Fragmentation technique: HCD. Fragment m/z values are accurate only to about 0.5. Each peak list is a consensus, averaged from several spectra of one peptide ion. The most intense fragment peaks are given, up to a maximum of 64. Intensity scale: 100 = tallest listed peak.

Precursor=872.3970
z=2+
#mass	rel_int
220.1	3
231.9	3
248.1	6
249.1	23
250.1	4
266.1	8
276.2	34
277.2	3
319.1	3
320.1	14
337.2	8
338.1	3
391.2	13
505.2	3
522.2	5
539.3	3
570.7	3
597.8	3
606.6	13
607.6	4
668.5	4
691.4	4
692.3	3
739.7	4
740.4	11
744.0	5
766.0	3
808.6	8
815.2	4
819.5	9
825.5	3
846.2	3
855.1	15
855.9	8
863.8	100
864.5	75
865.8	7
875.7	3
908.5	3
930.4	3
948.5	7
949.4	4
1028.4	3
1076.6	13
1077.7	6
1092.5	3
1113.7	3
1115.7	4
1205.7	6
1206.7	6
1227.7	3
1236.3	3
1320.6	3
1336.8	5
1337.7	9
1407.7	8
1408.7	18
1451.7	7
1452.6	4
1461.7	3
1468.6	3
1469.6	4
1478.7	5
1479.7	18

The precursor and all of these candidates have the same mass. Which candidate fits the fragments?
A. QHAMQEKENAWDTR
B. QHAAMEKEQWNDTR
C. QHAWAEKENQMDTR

The answer is B. A count of matched b and y ions gives 9 for A, 18 for B and 10 for C.

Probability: 99%
Peak assignments:
248.1 b(2)-H2O
249.1 b(2)-NH3
266.1 b(2)
276.2 y(2)
319.1 b(3)-H2O
320.1 b(3)-NH3
337.2 b(3)
391.2 y(3) or b(4)-NH3
505.2 y(4)
522.2 b(5)-NH3
539.3 b(5)
691.4 y(5)
819.5 y(6)
863.8 precursor-H2O^2+
908.5 b(8)-NH3
930.4 y(7)-H2O
948.5 y(7)
949.4 y(7) isotope
1076.6 y(8)
1077.7 y(8) isotope
1205.7 y(9)
1407.7 y(11)
1451.7 b(12)-NH3
1452.6 b(12)-NH3 isotope
1461.7 y(12)-NH3
1468.6 b(12)
1478.7 y(12)